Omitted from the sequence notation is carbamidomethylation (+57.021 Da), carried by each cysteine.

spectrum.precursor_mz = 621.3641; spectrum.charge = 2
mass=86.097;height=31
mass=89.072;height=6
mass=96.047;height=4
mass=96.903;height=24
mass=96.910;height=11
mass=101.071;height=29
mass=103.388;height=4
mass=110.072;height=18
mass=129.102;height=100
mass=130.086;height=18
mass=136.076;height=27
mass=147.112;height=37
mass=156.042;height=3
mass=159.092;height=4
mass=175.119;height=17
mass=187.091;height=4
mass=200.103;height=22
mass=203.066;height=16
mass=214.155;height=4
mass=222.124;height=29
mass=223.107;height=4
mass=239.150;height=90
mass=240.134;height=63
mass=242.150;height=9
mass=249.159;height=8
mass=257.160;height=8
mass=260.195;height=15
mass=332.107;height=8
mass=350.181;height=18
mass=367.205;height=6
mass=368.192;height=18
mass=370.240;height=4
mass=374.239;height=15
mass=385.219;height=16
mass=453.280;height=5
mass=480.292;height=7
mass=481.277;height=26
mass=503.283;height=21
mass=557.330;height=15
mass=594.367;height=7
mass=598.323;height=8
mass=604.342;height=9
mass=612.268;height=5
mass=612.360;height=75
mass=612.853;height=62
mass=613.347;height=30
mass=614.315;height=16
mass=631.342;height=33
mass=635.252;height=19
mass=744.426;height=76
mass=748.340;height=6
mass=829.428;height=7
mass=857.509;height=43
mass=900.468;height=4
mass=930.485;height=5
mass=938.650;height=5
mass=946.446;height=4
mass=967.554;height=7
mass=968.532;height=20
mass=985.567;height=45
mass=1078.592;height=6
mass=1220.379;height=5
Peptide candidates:
1. QKQILQENLK (prob. 0.99)
Modifications: none
Neutral mass: 1240.714 Da
Residues whose order the peaks leave open: none
Peaks accounted for: 129.10 y1-18, 239.15 b2-18, 744.43 y6, 612.36 precursor-18^2+, 240.13 b2-17, 612.85 precursor-17^2+, 985.57 y8, 857.51 y7, 147.11 y1, 631.34 y5, 86.10 imm(L/I), 101.07 a1, 481.28 b4-17, 503.28 y4, 968.53 y8-17, 130.09 y1-17, 368.19 b3-17, 614.32 y5-17, 385.22 b3, 374.24 y3, 557.33 y9^2+, 260.20 y2, 242.15 internal QI, 257.16 b2, 967.55 y8-18, 480.29 b4-18, 367.21 b3-18, 1078.59 b9-17, 214.16 internal QI-28

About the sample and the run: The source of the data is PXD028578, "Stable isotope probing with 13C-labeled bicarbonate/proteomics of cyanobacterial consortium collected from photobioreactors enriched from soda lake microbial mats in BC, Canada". The sample derives from Phormidium sp. OSCR. Stable isotope probing with 13C-bicarbonate combined with metaproteomics was used to follow carbon transfer from the cyanobacterium Candidatus Phormidium alkaliphilum to heterotrophic members of an alkaliphilic soda-lake consortium. Cultures from a stirred photobioreactor received 2% 13C bicarbonate under a 16:8 h light:dark cycle. Samples were taken initially and at the end of each day and night over two days. Conditions of this sample: material: cell pellet; treatment: 13C-bicarbonate (2% 13C); setting: stirred photobioreactor, 16:8 h light:dark. Peptides were generated by digestion with trypsin. MS2 spectra: HCD, acquired on Q Exactive.